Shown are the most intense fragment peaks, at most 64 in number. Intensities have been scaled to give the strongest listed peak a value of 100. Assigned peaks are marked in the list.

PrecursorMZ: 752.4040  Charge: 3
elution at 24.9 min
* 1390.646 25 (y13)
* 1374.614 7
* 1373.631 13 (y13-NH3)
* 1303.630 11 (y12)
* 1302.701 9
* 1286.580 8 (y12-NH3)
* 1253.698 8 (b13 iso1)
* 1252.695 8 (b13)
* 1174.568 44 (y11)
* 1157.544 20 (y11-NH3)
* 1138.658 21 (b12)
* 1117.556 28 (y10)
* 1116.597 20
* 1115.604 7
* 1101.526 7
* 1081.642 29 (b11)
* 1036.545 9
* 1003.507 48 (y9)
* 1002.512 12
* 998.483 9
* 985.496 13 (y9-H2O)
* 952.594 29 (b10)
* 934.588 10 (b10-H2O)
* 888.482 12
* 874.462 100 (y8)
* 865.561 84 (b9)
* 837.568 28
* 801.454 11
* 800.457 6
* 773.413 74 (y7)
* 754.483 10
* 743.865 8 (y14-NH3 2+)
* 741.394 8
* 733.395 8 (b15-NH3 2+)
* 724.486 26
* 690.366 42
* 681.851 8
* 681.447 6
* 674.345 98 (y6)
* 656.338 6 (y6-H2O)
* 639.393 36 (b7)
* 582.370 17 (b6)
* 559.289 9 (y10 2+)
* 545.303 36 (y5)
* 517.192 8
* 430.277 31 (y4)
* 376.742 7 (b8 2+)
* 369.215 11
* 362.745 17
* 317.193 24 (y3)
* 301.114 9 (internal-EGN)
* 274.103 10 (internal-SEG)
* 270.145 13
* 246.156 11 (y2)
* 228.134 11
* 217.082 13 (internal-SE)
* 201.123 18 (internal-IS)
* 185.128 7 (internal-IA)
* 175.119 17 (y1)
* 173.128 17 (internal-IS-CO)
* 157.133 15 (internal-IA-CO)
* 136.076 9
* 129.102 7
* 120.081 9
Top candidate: [Acetyl]-AIAKGVGIISEGNETVEDIAAR
Assignment confidence: confident
Other candidates: none close
Elemental formula: C96H163N27O35; Error: +4.3 ppm; Matched intensity: 75%; Bond coverage: 16 of 21; Order taken from the database: A1-V6

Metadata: The sample analysed here came from Homo sapiens. Recorded for this sample: run type: fraction series; strain: HEK293; material: cells; fraction: 06. Cleavage enzyme: trypsin. Fragmentation type: HCD.